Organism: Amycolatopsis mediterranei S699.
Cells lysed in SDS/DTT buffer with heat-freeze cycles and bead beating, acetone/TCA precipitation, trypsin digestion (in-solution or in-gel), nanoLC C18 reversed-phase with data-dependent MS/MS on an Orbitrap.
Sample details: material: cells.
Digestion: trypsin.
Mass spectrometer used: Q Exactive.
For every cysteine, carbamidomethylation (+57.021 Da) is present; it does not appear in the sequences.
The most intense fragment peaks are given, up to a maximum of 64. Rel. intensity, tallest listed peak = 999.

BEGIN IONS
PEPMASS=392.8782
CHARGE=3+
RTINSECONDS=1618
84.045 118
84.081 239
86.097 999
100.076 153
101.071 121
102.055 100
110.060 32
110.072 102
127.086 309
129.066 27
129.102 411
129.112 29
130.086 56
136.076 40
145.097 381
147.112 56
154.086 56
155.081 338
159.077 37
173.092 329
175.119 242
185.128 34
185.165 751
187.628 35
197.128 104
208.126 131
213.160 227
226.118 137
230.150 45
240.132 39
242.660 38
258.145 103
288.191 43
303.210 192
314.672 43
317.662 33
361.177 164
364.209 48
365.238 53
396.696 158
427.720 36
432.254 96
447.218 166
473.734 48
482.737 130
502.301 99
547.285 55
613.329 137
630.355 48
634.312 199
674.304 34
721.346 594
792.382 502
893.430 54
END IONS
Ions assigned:
86.10  imm. L/I
185.17  a2
721.35  y6
792.38  y7
145.10  int. AT-CO
155.08  int. AT-H2O
173.09  int. AT
175.12  y1
84.08  imm. K-NH3
213.16  b2
634.31  y5
303.21  y2
447.22  y8(2+)
361.18  y6(2+)
396.70  y7(2+)
482.74  y9(2+)
84.05  imm. E-H2O
258.15  int. EK
102.06  imm. E
432.25  y3
547.29  y4
893.43  y8
473.73  y9-H2O(2+)
230.15  int. EK-CO
240.13  int. EK-H2O
159.08  int. AS
185.13  int. IA
317.66  y5(2+)
129.11  imm. R
Plausible peptides:
1. VIATASSDEKR - 99%
Calculated mass: 1175.6146 Da
Explained intensity: 73%
Bond coverage: 9 of 10
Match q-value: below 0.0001